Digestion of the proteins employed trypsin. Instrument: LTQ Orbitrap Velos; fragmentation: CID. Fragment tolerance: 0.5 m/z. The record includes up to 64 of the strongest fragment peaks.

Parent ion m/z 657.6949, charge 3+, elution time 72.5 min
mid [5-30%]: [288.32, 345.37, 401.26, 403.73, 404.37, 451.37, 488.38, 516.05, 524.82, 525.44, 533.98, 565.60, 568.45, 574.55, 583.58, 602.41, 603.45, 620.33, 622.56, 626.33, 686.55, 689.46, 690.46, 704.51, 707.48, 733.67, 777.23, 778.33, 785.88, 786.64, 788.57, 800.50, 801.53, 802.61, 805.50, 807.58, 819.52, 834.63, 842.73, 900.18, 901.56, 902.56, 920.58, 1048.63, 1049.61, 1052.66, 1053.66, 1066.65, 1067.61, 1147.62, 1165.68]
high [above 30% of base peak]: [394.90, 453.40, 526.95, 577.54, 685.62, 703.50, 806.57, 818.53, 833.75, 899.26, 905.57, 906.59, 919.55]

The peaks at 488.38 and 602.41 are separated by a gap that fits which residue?
Observed 114.03, residue mass 114.04, matched to asparagine (N).

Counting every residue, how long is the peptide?
Number of residues: 15.

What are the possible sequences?
[iTRAQ8plex]-VSESVVFTDTNSILR
Estimated confidence: 99%

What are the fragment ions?
905.57 b6, 806.57 b5, 453.40 b6++, 818.53 y7, 833.75 b13-H2O++, 919.55 y8, 899.26 b14++, 906.59 b6 13C, 577.54 b8++, 703.50 y6, 685.62 b10++, 526.95 b7++, 807.58 b5 13C, 689.46 b4-H2O, 1066.65 y9, 533.98 y9++, 404.37 b1, 1048.63 y9-H2O, 574.55 y10-H2O++, 602.41 y5, 819.52 y7 13C, 920.58 y8 13C, 785.88 b12++, 707.48 b4, 901.56 y8-H2O, 800.50 y7-H2O, 288.32 y2, 488.38 y4, 1067.61 y9 13C, 1052.66 b7, 1049.61 y9-H2O 13C, 583.58 y10++, 568.45 b8-H2O++, 842.73 b13++, 788.57 b5-H2O, 704.51 y6 13C, 902.56 y8-H2O 13C, 1053.66 b7 13C, 690.46 b4-H2O 13C, 733.67 b11-H2O++, 603.45 y5 13C, 1165.68 y10

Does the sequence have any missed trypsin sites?
The peptide contains none.

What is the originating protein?
Bifunctional glutamate/proline--tRNA ligase (Eprs1, A0A8I6GJ92, Rattus norvegicus), residues 42 to 56 (shared; other genes: 1).

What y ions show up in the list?
y2, y4, y5, y6, y7, y8, y9 and y10.

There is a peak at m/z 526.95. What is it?
m/z 526.95 is b7++: the first 7 residues (VSESVVF), charge 2+.